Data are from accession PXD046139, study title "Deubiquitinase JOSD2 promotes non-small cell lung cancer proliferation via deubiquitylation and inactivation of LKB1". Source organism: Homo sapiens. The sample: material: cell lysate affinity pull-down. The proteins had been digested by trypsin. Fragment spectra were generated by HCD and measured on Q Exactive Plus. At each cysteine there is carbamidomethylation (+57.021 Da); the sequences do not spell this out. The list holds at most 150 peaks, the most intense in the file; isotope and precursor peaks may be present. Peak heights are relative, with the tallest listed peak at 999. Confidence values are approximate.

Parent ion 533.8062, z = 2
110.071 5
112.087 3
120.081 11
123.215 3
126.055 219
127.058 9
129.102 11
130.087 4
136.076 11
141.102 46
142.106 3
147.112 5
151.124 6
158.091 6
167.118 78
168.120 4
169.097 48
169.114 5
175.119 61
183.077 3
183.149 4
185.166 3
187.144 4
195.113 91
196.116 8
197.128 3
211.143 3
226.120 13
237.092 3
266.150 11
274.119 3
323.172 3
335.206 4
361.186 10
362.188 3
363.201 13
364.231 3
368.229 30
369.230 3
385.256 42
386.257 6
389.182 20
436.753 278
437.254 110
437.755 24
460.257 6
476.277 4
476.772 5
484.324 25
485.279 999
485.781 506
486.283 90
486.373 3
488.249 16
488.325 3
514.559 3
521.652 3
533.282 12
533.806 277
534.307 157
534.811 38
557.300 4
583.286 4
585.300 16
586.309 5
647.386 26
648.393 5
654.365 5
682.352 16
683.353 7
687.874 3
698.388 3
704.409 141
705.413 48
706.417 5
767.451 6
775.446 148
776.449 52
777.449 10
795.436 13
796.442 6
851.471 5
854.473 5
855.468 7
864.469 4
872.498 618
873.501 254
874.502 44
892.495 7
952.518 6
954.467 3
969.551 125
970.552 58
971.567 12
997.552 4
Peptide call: PPPAGYVPIR
ID confidence: 0.99
Could also be: none in contention
Mods: none
Elemental formula: C51H79N13O12
Calculated mass: 1065.5971 Da
Bonds covered: 8 of 9
Protein: Splicing factor 3B subunit 1 (SF3B1, O75533)
Precursor neutral mass: 1065.598 Da
Residues whose order the peaks leave open: P8-I9
Peak identities: 112.09 (imm R-NH3) | 136.08 (imm Y) | 141.10 (PA-CO internal) | 142.11 (PA-CO internal 13C) | 158.09 (y1-NH3) | 167.12 (a2) | 168.12 (a2 13C) | 169.10 (PA internal) | 175.12 (y1) | 183.15 (PI-CO internal) | 195.11 (b2) | 196.12 (b2 13C) | 197.13 (VP internal) | 211.14 (PI internal) | 226.12 (PAG internal) | 266.15 (PPA internal) | 323.17 (PPAG internal) | 335.21 (a4) | 363.20 (b4) | 368.23 (y3-NH3) | 369.23 (y3-NH3 13C) | 385.26 (y3) | 386.26 (y3 13C) | 389.18 (PAGY internal) | 436.75 (y8++) | 437.25 (y8++ 13C) | 437.76 (y8++ 13C2) | 484.32 (y4) | 485.28 (y9++) | 485.78 (y9++ 13C) | 486.28 (y9++ 13C2) | 488.25 (PAGYV internal) | 533.81 (precursor++) | 534.31 (precursor++ 13C) | 534.81 (precursor++ 13C2) | 583.29 (b6) | 585.30 (PPAGYV internal) | 647.39 (y5) | 648.39 (y5 13C) | 654.37 (a7) | 682.35 (b7) | 683.35 (b7 13C) | 704.41 (y6) | 705.41 (y6 13C) | 706.42 (y6 13C2) | 775.45 (y7) | 776.45 (y7 13C) | 777.45 (y7 13C2) | 855.47 (y8-NH3) | 872.50 (y8) | 873.50 (y8 13C) | 874.50 (y8 13C2) | 892.50 (b9) | 952.52 (y9-NH3) | 969.55 (y9) | 970.55 (y9 13C)